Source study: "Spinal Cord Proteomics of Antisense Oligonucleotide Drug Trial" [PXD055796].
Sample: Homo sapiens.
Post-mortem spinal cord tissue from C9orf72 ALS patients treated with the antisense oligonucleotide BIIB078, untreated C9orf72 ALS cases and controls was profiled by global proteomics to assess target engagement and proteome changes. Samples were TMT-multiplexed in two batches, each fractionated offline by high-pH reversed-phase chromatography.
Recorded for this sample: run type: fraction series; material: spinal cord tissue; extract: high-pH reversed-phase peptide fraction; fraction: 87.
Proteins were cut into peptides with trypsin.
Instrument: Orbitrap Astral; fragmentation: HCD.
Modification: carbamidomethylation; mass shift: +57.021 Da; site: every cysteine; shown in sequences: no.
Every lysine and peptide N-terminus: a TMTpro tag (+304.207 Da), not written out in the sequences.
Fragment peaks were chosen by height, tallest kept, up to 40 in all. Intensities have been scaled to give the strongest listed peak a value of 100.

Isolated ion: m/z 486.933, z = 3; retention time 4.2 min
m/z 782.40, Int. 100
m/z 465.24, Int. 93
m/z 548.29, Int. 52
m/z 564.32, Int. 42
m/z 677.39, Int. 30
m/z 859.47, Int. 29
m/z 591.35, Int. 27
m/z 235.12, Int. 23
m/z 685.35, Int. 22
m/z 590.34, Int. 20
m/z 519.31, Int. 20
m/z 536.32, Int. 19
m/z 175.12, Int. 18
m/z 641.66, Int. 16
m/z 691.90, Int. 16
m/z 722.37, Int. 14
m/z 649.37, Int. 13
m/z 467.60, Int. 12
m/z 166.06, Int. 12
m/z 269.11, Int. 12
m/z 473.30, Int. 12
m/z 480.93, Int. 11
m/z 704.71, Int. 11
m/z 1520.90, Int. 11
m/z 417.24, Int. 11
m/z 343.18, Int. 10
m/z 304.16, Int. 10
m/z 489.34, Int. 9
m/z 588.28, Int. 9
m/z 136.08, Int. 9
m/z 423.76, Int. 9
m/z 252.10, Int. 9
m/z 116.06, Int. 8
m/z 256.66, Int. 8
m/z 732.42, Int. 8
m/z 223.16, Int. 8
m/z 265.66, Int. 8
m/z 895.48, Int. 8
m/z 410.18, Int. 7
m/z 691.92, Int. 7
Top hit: CVLPHMIER
Confidence: very high
Not ruled out: none found
Modifications: only the fixed ones | Formula: C57[13C]7H108N16[15N]2O16S2 | Calculated monoisotopic mass: 1457.7808 Da | Matched intensity: 58% | Backbone bonds with an ion: 8 of 8 | Protein match: Dehydrogenase/reductase SDR family member 7 (DHRS7, Q9Y394) | Position in protein: 172-180 | Taxon: Homo sapiens
Peaks accounted for: 175.12 = y1; 304.16 = y2; 417.24 = y3; 548.29 = y4; 685.35 = y5; 343.18 = y5^2+; 782.40 = y6; 895.48 = y7; 465.24 = b1; 564.32 = b2; 677.39 = b3; 536.32 = a2; 480.93 = parent-18^3+; 235.12 = internal PH